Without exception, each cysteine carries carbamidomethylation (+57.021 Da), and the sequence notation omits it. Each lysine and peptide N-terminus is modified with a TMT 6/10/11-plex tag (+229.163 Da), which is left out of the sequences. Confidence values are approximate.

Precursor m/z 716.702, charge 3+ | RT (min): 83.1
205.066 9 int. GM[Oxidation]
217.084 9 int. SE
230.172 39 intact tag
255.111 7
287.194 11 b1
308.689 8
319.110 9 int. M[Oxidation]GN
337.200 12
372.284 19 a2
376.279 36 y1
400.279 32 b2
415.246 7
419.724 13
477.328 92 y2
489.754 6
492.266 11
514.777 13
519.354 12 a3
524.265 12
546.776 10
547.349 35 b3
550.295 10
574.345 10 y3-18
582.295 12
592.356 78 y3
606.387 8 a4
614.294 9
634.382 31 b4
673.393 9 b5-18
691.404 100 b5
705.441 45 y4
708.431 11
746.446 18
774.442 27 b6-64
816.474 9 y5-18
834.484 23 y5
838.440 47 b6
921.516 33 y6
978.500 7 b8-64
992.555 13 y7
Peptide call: GIFSGM[Oxidation]M[Oxidation]GNASEIDTK
Confidence: 99%
Next best: none
Calculated monoisotopic mass: 2147.0644 Da; Matched intensity: 82%; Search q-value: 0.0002; Protein match: Bacterial Pleckstrin homology domain-containing protein (Dhaf_2968, B8FYR8); Location: 2-17; Species: Desulfitobacterium hafniense; Neutral mass: 2147.084 Da

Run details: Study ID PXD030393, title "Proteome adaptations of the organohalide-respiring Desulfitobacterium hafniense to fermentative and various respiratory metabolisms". The sample originates from Desulfitobacterium hafniense DCB-2. The proteins underwent trypsin digestion. Acquisition details: instrument Orbitrap Fusion Lumos, fragmentation HCD.